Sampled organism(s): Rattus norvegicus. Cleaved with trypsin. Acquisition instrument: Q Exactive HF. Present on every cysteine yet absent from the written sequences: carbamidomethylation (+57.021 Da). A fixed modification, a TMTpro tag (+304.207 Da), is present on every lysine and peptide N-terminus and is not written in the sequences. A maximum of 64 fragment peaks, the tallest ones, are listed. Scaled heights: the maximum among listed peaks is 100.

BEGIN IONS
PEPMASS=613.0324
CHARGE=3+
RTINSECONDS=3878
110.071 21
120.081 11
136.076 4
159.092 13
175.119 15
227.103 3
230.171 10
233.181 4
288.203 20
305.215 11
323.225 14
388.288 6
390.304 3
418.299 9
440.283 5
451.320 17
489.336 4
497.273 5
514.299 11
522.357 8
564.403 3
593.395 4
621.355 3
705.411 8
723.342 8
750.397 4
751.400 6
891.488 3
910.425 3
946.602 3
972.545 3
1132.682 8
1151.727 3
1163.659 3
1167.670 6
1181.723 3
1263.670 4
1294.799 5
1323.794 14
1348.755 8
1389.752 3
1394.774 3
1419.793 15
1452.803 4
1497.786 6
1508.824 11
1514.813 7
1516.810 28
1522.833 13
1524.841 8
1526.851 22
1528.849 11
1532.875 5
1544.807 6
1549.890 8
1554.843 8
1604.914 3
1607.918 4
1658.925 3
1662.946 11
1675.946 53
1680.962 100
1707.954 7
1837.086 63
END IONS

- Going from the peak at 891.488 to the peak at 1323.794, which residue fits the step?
  Observed difference: 432.306. Matching residue: lysine (K) with a TMTpro tag. Residue mass: 432.302.

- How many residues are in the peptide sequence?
  10 residues in total.

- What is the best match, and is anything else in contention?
  #1 LASEWKPEIR - near certain

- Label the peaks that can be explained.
  159.09 -> imm(W) | 175.12 -> y1 | 288.20 -> y2 | 305.22 -> intact tag | 390.30 -> a1 | 418.30 -> b1 | 489.34 -> b2 | 497.27 -> y4-NH3 | 514.30 -> y4 | 705.41 -> b4 | 891.49 -> b5 | 946.60 -> y5 | 1132.68 -> y6 | 1323.79 -> b6 | 1348.76 -> y8 | 1419.79 -> y9 | 1532.88 -> b8-NH3 | 1549.89 -> b8 | 1837.09 -> parent

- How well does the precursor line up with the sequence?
  Calculated m/z 613.0324 implies an error of -0.1 ppm.

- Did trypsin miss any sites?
  No missed sites.